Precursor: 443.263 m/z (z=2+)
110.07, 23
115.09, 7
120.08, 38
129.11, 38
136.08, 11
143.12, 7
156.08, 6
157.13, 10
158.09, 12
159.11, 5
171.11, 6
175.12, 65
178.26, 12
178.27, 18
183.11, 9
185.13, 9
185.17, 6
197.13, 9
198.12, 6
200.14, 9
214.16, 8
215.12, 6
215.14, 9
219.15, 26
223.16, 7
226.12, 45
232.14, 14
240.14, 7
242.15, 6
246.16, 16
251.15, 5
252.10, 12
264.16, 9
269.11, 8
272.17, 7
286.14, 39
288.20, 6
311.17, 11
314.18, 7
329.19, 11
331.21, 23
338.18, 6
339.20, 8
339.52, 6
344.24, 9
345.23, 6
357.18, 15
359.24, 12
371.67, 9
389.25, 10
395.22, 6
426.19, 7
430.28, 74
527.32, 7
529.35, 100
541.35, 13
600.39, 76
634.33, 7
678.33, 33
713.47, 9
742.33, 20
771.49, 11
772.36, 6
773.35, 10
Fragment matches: 175.12: y1 +R, 246.16: y2 +A, 359.24: y3 +L, 430.28: y4 +A, 529.35: y5 +V, 600.39: y6 +A, 171.11: b2 +VA, 286.14: b3 +D, 357.18: b4 +A, 158.09: y1-NH3, 143.12: a2, 157.13: internal AL-CO, 185.13: internal AL, 242.15: internal AVA
What it could be: {"VADAVALAR": "near certain"}
Modifications: none | Elemental formula: C38H68N12O12 | Calculated mass: 884.5080 Da | Cleavages seen: 7 of 8 | Source protein: Sugar phosphate isomerase/epimerase (GGE46_003902, A0A7W6ZJE9) | Organism: Rhizobium etli | Order taken from the database: V1-A2

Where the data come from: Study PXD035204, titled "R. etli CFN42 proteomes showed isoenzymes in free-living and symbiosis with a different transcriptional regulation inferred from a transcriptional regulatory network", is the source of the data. The sample under study is from Rhizobium etli CFN 42. Conditions of this sample: strain: CFN42; material: bacteroids from root nodules; setting: symbiosis with Phaseolus vulgaris; time: 18 days post-inoculation. Digestion enzyme: trypsin. Peptides were fragmented with HCD and the spectra were recorded on LTQ.